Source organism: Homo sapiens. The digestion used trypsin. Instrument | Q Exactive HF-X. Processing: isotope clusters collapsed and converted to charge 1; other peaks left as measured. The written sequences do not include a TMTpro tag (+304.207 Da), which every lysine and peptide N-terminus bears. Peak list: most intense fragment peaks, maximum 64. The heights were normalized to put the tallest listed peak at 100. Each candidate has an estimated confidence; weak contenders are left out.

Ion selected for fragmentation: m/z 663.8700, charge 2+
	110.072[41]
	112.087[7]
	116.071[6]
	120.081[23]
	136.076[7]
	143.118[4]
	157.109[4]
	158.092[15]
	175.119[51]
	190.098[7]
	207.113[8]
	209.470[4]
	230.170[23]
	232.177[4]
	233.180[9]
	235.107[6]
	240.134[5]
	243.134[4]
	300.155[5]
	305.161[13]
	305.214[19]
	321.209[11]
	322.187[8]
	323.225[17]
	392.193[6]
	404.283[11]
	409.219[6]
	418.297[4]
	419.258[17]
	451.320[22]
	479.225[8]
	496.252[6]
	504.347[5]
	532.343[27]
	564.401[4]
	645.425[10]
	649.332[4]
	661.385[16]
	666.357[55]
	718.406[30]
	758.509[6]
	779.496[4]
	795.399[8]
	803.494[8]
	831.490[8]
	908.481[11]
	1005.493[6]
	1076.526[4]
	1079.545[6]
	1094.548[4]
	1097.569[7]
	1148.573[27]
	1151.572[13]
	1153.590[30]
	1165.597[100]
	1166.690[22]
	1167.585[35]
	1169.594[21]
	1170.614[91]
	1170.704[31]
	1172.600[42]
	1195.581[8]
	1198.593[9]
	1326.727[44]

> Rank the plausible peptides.
NLQ[Deamidated]GISSFR
Conf.: 99%

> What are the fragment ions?
666.357 y6
175.119 y1
1326.727 parent
718.406 b4
532.343 b2
120.081 Imm-F
305.214 intact tag
419.258 b1
661.385 b3
158.092 y1-NH3
305.161 y2-NH3
908.481 y8
831.490 b5
322.187 y2
795.399 y7
479.225 y4-NH3
803.494 a5
112.087 Imm-R-NH3
496.252 y4
409.219 y3
392.193 y3-NH3
300.155 int LQ[Deamidated]G
504.347 a2
649.332 y6-NH3
157.109 y1-H2O